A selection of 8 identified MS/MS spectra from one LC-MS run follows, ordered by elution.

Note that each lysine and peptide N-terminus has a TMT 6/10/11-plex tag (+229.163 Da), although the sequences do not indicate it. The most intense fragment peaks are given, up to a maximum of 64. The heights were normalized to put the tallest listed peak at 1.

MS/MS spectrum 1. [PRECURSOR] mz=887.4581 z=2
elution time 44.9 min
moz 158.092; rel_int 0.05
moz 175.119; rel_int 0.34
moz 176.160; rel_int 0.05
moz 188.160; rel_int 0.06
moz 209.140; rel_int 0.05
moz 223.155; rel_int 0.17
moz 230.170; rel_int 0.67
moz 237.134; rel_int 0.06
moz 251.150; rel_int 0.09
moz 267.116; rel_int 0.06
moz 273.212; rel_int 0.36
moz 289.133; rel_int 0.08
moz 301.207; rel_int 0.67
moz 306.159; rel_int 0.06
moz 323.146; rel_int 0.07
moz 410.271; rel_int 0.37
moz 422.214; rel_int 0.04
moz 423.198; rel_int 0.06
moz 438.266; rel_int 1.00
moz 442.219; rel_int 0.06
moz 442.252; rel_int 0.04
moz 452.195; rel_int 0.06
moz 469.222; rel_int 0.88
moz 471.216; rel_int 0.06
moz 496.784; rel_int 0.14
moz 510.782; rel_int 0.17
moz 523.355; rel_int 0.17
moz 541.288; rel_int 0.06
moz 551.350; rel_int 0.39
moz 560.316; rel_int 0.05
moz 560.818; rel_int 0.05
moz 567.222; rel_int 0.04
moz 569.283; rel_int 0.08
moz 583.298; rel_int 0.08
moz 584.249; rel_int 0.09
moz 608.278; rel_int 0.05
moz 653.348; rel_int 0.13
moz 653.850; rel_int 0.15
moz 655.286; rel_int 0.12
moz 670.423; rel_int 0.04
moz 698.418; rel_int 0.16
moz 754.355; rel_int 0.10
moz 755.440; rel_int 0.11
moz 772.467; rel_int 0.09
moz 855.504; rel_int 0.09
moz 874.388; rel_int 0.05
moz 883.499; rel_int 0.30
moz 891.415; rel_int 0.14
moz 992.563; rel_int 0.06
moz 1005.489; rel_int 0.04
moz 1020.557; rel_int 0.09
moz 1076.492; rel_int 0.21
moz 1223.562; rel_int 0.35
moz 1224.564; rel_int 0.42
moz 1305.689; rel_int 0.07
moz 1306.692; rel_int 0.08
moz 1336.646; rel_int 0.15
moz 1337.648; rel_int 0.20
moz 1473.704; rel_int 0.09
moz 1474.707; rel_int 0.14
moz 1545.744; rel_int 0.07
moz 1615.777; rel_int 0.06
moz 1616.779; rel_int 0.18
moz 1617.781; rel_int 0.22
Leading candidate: AHIFGQHVADYMR
Reliability: high
Error: +1.9 ppm
Organism: Drosophila melanogaster
Explained peaks: 175.12 is y1; 306.16 is y2; 469.22 is y3; 584.25 is y4; 655.29 is y5; 754.36 is y6; 891.42 is y7; 1076.49 is y9; 1223.56 is y10; 1336.65 is y11; 1473.70 is y12; 301.21 is b1; 438.27 is b2; 551.35 is b3; 698.42 is b4; 755.44 is b5; 883.50 is b6; 442.25 is b6 2+; 1020.56 is b7; 510.78 is b7 2+; 560.32 is b8 2+; 1305.69 is b10; 653.35 is b10 2+; 158.09 is y1-NH3; 289.13 is y2-NH3; 452.20 is y3-NH3; 567.22 is y4-NH3; 874.39 is y7-NH3; 273.21 is a1; 410.27 is a2; 523.36 is a3; 670.42 is a4; 855.50 is a6; 992.56 is a7; 209.14 is internal HV-CO; 223.16 is internal HI-CO; 237.13 is internal HV; 251.15 is internal HI; 323.15 is internal GQH; 422.21 is internal GQHV; 423.20 is internal HVAD; 230.17 is cleaved tag; 560.82 is b8 2+ iso1; 653.85 is b10 2+ iso1; 1224.56 is y10 iso1; 1306.69 is b10 iso1; 1337.65 is y11 iso1; 1474.71 is y12 iso1

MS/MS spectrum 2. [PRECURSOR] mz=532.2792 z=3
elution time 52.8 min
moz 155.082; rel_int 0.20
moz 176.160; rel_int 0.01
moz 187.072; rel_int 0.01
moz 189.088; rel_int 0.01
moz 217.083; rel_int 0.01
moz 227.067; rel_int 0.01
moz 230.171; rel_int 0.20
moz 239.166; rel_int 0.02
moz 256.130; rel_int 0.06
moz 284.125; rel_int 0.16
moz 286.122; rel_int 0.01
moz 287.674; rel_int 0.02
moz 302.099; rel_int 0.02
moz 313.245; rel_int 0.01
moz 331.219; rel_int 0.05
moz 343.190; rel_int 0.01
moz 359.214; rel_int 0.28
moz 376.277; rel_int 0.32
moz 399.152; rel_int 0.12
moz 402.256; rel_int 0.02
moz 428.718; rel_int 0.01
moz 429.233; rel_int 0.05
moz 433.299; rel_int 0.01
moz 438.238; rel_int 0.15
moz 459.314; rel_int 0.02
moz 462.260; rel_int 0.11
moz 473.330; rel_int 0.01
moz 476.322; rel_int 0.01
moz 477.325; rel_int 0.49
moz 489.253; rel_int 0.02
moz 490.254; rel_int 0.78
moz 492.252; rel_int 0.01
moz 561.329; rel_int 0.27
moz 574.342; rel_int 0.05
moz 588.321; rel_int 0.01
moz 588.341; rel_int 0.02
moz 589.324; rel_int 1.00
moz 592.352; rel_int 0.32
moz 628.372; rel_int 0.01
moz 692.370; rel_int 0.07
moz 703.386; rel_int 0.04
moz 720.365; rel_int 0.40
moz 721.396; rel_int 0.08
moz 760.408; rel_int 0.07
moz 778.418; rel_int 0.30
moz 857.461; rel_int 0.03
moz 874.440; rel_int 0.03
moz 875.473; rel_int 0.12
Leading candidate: EMVMPGEDTK
Reliability: high
Error: +0.6 ppm
Explained peaks: 376.28 is y1; 477.33 is y2; 239.17 is y2 2+; 592.35 is y3; 721.40 is y4; 778.42 is y5; 875.47 is y6; 438.24 is y6 2+; 359.21 is b1; 490.25 is b2; 589.32 is b3; 720.37 is b4; 874.44 is b6; 459.31 is y2-H2O; 574.34 is y3-H2O; 287.67 is y3-H2O 2+; 703.39 is y4-H2O; 760.41 is y5-H2O; 857.46 is y6-H2O; 429.23 is y6-H2O 2+; 331.22 is a1; 462.26 is a2; 561.33 is a3; 692.37 is a4; 155.08 is internal PG; 187.07 is internal GE; 189.09 is internal DT-CO; 217.08 is internal DT; 284.13 is internal PGE; 286.12 is internal MPG; 302.10 is internal GED; 399.15 is internal PGED; 230.17 is cleaved tag

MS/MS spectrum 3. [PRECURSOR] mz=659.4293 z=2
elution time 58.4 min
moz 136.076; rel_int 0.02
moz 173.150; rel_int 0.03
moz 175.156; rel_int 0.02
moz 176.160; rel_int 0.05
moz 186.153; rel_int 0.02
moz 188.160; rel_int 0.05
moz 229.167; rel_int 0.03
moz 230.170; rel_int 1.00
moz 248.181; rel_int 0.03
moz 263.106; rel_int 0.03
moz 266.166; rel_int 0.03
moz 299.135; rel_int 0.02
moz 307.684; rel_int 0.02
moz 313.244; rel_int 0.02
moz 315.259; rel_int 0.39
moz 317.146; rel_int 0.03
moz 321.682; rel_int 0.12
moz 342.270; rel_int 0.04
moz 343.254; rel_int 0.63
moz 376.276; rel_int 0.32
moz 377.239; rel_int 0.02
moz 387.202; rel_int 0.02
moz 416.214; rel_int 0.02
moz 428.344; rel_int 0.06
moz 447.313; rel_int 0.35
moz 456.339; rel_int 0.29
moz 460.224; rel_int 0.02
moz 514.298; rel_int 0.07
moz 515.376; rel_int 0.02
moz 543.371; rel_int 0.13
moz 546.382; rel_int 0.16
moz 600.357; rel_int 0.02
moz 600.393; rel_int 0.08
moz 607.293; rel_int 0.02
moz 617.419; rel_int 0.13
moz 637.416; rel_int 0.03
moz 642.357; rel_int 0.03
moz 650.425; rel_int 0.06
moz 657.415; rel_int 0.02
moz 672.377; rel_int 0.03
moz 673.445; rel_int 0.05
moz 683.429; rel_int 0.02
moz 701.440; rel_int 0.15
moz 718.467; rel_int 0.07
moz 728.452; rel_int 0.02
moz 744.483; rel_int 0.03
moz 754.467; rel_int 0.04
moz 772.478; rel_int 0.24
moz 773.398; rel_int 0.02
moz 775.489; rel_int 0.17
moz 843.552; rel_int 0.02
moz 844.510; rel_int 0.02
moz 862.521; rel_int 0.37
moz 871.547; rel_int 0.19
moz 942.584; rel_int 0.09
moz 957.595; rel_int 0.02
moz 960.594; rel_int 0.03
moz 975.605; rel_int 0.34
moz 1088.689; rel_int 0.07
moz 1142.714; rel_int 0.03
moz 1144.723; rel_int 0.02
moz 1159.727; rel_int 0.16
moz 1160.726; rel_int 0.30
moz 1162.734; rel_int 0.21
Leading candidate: IISGTAVAK
Reliability: high
Error: +0.5 ppm
Explained peaks: 376.28 is y1; 447.31 is y2; 546.38 is y3; 617.42 is y4; 718.47 is y5; 775.49 is y6; 862.52 is y7; 975.61 is y8; 343.25 is b1; 456.34 is b2; 543.37 is b3; 600.39 is b4; 701.44 is b5; 772.48 is b6; 871.55 is b7; 942.58 is b8; 844.51 is y7-H2O; 957.60 is y8-H2O; 683.43 is b5-H2O; 754.47 is b6-H2O; 315.26 is a1; 428.34 is a2; 515.38 is a3; 673.45 is a5; 744.48 is a6; 843.55 is a7; 650.43 is precursor-H2O 2+; 317.15 is internal SGTA; 230.17 is cleaved tag

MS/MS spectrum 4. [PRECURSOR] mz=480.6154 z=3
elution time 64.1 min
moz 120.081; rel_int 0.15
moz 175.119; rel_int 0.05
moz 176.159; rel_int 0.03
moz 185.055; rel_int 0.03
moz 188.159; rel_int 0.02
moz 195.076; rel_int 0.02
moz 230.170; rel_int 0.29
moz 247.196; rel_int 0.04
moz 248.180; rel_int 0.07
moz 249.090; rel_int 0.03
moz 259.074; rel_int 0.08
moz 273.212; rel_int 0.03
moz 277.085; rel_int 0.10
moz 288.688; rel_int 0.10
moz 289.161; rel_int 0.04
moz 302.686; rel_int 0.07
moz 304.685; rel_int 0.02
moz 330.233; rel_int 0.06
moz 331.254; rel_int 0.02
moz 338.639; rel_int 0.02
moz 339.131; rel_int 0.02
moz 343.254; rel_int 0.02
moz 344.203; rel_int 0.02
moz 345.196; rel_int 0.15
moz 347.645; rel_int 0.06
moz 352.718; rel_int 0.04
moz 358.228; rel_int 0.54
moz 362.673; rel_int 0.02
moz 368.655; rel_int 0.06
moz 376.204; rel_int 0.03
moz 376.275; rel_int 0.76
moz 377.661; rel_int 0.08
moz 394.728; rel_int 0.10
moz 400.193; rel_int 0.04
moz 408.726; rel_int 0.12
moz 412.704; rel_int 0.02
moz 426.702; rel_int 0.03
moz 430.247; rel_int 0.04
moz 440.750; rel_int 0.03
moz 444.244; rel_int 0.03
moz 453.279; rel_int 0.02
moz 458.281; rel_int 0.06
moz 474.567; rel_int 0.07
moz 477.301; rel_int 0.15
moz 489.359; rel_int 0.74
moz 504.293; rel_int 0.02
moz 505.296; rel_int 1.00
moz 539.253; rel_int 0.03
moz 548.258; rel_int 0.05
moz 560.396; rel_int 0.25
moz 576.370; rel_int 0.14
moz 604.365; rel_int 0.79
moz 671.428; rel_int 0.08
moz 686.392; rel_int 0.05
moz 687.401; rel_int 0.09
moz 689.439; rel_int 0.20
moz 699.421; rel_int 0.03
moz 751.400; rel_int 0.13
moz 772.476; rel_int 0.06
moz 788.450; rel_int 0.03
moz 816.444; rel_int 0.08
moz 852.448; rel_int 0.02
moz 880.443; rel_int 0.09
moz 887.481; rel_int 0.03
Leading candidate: QFVM(ox)EALK
Reliability: high
Error: -1.1 ppm
Organism: Drosophila melanogaster
Explained peaks: 376.28 is y1; 489.36 is y2; 560.40 is y3; 689.44 is y4; 358.23 is b1; 505.30 is b2; 604.37 is b3; 751.40 is b4; 880.44 is b5; 671.43 is y4-H2O; 772.48 is y5-CH4SO; 687.40 is b4-CH4SO; 816.44 is b5-CH4SO; 887.48 is b6-CH4SO; 330.23 is a1; 477.30 is a2; 576.37 is a3; 852.45 is a5; 249.09 is internal M(ox)E-CO; 259.07 is internal M(ox)E-H2O; 277.09 is internal M(ox)E; 120.08 is F immonium; 230.17 is cleaved tag

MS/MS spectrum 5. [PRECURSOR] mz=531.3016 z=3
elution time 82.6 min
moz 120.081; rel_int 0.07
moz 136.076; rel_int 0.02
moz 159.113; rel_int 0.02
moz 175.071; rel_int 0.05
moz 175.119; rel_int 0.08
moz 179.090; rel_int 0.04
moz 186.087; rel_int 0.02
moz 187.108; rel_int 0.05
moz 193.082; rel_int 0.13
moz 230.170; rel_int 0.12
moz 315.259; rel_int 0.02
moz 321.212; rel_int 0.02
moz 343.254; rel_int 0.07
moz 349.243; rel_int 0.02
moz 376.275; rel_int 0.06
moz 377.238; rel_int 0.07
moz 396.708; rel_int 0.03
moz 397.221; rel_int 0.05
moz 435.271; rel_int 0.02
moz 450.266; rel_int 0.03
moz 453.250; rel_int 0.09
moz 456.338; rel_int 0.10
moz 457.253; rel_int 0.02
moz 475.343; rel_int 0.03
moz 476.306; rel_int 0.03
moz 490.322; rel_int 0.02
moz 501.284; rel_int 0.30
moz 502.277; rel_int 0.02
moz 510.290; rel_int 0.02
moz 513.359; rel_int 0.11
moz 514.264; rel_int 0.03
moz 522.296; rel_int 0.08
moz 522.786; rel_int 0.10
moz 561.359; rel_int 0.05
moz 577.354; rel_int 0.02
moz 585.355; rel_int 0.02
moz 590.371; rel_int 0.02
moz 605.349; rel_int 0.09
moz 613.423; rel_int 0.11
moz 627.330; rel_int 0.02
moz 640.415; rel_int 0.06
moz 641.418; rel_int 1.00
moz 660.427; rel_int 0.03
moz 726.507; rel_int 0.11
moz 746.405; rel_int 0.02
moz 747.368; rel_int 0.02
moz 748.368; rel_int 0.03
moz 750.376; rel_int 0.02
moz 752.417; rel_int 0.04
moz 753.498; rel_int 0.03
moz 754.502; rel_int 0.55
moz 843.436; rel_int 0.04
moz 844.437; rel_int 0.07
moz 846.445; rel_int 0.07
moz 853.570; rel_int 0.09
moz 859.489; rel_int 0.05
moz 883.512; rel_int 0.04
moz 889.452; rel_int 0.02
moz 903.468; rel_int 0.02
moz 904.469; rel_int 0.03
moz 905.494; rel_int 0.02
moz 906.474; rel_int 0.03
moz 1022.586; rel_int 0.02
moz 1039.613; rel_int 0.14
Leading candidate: M(ox)HLFDIDVK
Reliability: fairly high
Error: -1.0 ppm
Organism: Drosophila melanogaster
Explained peaks: 376.28 is y1; 475.34 is y2; 590.37 is y3; 514.26 is b2; 450.27 is b2-CH4SO; 120.08 is F immonium; 230.17 is cleaved tag

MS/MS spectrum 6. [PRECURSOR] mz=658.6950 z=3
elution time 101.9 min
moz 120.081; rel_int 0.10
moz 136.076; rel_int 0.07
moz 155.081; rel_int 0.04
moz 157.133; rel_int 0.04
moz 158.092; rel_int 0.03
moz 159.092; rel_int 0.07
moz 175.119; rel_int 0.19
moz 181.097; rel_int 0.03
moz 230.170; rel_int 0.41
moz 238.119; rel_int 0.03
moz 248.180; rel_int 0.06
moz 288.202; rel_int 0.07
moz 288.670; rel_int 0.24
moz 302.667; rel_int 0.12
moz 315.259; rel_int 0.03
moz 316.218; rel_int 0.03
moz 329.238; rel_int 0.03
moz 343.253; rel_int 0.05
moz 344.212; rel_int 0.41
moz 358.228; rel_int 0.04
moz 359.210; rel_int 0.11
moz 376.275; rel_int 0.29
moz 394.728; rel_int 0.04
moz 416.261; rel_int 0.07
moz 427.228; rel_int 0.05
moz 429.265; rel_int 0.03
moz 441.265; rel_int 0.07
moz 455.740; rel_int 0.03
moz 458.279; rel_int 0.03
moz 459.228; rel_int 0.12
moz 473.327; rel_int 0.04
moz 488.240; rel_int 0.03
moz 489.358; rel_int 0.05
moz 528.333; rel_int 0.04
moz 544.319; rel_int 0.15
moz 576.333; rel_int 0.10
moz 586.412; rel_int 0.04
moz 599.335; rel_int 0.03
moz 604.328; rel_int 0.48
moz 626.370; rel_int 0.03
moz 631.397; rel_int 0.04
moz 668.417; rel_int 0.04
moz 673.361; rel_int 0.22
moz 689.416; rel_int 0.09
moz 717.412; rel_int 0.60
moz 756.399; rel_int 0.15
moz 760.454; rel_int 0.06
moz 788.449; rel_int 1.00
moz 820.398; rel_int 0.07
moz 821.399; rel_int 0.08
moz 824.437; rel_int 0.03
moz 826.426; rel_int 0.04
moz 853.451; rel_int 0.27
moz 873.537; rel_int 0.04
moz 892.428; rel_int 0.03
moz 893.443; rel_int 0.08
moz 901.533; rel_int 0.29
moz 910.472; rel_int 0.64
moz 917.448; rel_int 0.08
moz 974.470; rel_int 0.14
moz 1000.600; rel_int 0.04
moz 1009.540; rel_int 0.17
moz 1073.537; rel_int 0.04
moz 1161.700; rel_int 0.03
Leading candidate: NPYLALVGPM(ox)EQQLR
Reliability: high
Error: +1.2 ppm
Organism: Drosophila melanogaster
Explained peaks: 175.12 is y1; 288.20 is y2; 416.26 is y3; 544.32 is y4; 673.36 is y5; 820.40 is y6; 917.45 is y7; 459.23 is y7 2+; 974.47 is y8; 1073.54 is y9; 344.21 is b1; 441.27 is b2; 604.33 is b3; 717.41 is b4; 788.45 is b5; 901.53 is b6; 1000.60 is b7; 158.09 is y1-NH3; 756.40 is y6-CH4SO; 853.45 is y7-CH4SO; 427.23 is y7-CH4SO 2+; 910.47 is y8-CH4SO; 1009.54 is y9-CH4SO; 316.22 is a1; 576.33 is a3; 689.42 is a4; 760.45 is a5; 873.54 is a6; 155.08 is internal GP; 136.08 is Y immonium; 230.17 is cleaved tag

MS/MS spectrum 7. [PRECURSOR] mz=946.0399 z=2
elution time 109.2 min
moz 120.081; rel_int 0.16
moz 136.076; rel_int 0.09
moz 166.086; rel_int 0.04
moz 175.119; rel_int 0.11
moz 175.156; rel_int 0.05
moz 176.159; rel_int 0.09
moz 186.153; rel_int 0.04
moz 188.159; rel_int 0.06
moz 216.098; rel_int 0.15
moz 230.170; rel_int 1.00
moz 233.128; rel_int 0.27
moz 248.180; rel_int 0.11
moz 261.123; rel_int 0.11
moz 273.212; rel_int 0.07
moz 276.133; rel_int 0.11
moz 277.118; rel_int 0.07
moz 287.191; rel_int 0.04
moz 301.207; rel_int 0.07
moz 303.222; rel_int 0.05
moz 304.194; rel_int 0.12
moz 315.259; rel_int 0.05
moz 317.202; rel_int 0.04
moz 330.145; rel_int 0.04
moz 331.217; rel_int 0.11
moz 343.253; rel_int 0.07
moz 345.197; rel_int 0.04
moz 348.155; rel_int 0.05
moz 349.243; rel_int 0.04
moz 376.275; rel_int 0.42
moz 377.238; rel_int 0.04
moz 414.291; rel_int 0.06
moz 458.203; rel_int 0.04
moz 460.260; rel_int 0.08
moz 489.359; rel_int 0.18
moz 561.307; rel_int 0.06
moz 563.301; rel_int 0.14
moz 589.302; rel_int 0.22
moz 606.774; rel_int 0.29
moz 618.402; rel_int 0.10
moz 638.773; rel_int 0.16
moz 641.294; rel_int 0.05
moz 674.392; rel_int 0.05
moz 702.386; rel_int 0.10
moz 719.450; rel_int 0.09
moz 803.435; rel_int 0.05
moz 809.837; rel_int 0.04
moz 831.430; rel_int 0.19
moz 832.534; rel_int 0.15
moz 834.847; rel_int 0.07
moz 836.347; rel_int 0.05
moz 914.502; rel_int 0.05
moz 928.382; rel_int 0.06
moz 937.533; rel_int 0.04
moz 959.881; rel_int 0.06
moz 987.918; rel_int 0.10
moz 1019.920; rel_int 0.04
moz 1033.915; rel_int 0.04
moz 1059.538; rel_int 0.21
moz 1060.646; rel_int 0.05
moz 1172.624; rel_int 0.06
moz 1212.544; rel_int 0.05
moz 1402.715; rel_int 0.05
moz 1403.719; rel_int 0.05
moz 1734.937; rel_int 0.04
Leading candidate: TEELELDLTELK
Reliability: high
Error: +2.6 ppm
Organism: Drosophila melanogaster
Explained peaks: 376.28 is y1; 489.36 is y2; 618.40 is y3; 719.45 is y4; 832.53 is y5; 1060.65 is y7; 331.22 is b1; 460.26 is b2; 589.30 is b3; 702.39 is b4; 831.43 is b5; 1059.54 is b7; 1172.62 is b8; 1402.72 is b10; 303.22 is a1; 561.31 is a3; 674.39 is a4; 803.44 is a5; 230.17 is cleaved tag; 1403.72 is b10 iso1

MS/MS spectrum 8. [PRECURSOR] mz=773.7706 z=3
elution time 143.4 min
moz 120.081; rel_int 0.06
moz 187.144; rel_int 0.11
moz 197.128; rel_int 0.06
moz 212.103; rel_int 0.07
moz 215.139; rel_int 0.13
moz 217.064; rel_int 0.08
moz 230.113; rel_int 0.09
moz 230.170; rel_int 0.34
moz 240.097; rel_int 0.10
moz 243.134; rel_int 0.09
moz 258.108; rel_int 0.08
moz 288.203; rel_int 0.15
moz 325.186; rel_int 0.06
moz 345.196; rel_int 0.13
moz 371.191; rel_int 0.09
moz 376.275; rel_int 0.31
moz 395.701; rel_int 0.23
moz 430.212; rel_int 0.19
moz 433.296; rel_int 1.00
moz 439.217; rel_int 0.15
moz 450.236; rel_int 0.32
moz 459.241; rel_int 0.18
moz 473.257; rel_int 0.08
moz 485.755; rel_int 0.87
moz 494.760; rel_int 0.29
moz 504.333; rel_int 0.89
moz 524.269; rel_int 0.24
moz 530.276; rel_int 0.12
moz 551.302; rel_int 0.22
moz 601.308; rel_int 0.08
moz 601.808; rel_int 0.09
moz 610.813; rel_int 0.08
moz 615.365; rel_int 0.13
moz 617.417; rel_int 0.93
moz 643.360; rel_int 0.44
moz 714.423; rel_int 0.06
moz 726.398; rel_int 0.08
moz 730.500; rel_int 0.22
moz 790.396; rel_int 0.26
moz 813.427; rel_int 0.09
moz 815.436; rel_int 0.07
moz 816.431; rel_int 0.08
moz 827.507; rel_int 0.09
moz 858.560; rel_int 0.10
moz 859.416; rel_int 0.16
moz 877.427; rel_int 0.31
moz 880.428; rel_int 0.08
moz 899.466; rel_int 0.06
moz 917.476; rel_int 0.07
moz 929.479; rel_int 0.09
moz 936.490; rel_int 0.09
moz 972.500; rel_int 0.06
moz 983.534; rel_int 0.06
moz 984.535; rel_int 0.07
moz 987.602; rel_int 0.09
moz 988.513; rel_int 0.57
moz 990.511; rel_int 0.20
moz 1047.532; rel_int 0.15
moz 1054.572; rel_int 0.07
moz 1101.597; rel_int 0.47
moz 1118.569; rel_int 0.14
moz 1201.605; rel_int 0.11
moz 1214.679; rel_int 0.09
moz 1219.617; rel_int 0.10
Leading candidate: DQGIM(ox)SLGATLEQIIAGK
Reliability: high
Error: -0.9 ppm
Organism: Drosophila melanogaster
Explained peaks: 376.28 is y1; 433.30 is y2; 504.33 is y3; 617.42 is y4; 730.50 is y5; 858.56 is y6; 987.60 is y7; 345.20 is b1; 473.26 is b2; 530.28 is b3; 643.36 is b4; 790.40 is b5; 877.43 is b6; 990.51 is b7; 1047.53 is b8; 1118.57 is b9; 1219.62 is b10; 726.40 is b5-CH4SO; 813.43 is b6-CH4SO; 859.42 is b6-H2O; 972.50 is b7-H2O; 983.53 is b8-CH4SO; 1054.57 is b9-CH4SO; 1201.61 is b10-H2O; 615.37 is a4; 187.14 is internal TL-CO; 197.13 is internal TL-H2O; 212.10 is internal GAT-H2O; 215.14 is internal TL; 230.11 is internal GAT; 240.10 is internal EQ-H2O; 243.13 is internal LE; 258.11 is internal EQ; 371.19 is internal LEQ; 230.17 is cleaved tag; 984.54 is b8-CH4SO iso1

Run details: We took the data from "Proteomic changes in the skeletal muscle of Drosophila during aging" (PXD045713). Organism of origin: Drosophila melanogaster. Conditions of this sample: run type: fraction series; strain: w1118; material: thorax (skeletal muscle), male; mixed conditions: age 1 week and 8 weeks; fraction: 7. Digestion protease: trypsin. Fragmentation was carried out by HCD, with Orbitrap Fusion as the instrument.